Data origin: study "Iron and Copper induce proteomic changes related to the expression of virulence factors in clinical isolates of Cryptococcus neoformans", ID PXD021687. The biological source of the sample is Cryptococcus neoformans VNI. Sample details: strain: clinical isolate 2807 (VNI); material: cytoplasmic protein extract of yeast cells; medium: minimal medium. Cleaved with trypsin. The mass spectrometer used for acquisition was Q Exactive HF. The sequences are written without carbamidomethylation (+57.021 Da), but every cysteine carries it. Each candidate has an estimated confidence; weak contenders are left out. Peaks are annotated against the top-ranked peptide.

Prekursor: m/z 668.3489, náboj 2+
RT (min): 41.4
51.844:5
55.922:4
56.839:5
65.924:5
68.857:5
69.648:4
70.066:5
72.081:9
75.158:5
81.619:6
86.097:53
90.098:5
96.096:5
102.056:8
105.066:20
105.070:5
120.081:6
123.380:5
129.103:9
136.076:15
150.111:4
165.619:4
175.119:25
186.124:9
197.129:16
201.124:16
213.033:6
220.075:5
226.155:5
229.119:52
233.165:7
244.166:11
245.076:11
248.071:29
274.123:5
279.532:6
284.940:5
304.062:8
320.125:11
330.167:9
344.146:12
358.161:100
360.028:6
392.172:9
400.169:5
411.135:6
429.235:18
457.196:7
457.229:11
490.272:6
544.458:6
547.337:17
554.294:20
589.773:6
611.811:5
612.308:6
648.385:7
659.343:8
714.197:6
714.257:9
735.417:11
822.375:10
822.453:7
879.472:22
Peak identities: P immonium at 70.066 | V immonium at 72.081 | L/I immonium at 86.097 | E immonium at 102.056 | F immonium at 120.081 | y1 at 175.119 | a2 at 201.124 | b2 at 229.119 | int DE at 245.076 | a3 at 330.167 | int DEV at 344.146 | b3 at 358.161 | a4 at 429.235 | b4 at 457.229 | y4 at 547.337 | y10^2 at 554.294 | y11^2 at 611.811 | y11^2 isotope at 612.308 | y5 at 648.385 | prec-H2O^2 at 659.343 | y6 at 735.417 | y7 at 822.453 | y8 at 879.472
Proposed peptides:
  IDEVGSSTPFKR [secure, 99%]
Molecular formula: C58H94N16O20; Protein: Glucosidase II subunit alpha (CNAG_04033, J9VH90); Protein's organism: Cryptococcus neoformans; Precursor neutral mass: 1334.683 Da